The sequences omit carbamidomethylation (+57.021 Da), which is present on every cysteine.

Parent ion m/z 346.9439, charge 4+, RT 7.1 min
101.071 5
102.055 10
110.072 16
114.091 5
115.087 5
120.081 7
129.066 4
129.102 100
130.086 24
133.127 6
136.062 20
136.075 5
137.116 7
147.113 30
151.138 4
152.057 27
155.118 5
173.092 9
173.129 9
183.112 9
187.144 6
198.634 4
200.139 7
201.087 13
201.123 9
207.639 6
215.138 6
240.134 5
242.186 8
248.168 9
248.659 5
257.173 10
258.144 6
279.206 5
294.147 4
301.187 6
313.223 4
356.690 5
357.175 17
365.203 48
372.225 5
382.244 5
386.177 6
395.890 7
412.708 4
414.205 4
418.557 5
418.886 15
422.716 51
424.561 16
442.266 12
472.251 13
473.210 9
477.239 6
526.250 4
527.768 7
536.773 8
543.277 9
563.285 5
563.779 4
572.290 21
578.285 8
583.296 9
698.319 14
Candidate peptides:
1. LKAEVDNRSPQK (0.99)
Chemical formula: C58H101N19O20
Monoisotopic mass: 1383.7470 Da
Neutral mass: 1383.746 Da
Order not shown by the fragments: N7-S9, P10-Q11
Annotated peaks:
101.071 5 Imm-Q
102.055 10 Imm-E
110.072 16 ?
114.091 5 ?
115.087 5 ?
120.081 7 ?
129.066 4 ?
129.102 100 y1-H2O
130.086 24 y1-NH3
133.127 6 ?
136.062 20 ?
136.075 5 ?
137.116 7 ?
147.113 30 y1
151.138 4 ?
152.057 27 ?
155.118 5 ?
173.092 9 ?
173.129 9 ?
183.112 9 ?
187.144 6 ?
198.634 4 ?
200.139 7 ?
201.087 13 ?
201.123 9 ?
207.639 6 ?
215.138 6 ?
240.134 5 ?
242.186 8 b2
248.168 9 ?
248.659 5 ?
257.173 10 ?
258.144 6 y2-NH3
279.206 5 ?
294.147 4 ?
301.187 6 ?
313.223 4 b3
356.690 5 y6-NH3^2
357.175 17 ?
365.203 48 y6^2
372.225 5 y3
382.244 5 ?
386.177 6 internal DNR
395.890 7 ?
412.708 4 ?
414.205 4 y7-NH3^2
418.557 5 ?
418.886 15 ?
422.716 51 y7^2
424.561 16 y11^3
442.266 12 b4
472.251 13 y8^2
473.210 9 internal DNRS
477.239 6 ?
526.250 4 ?
527.768 7 y9-H2O^2
536.773 8 y9^2
543.277 9 ?
563.285 5 y10-H2O^2
563.779 4 y10-NH3^2
572.290 21 y10^2
578.285 8 ?
583.296 9 ?
698.319 14 ?

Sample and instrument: Taxonomy: Homo sapiens. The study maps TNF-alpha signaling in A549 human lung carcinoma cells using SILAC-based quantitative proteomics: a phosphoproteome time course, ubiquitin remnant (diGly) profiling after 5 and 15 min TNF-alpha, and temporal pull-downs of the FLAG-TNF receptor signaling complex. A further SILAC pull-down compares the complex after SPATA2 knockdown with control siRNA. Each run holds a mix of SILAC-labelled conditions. Sample details: strain: A549; material: cells; treatment: TNF-alpha; extract: FLAG-TNF receptor complex pull-down, in-gel digestion; method: SILAC labelling; fraction: 3. Protein digestion was performed with trypsin. Which fragmentation method? HCD.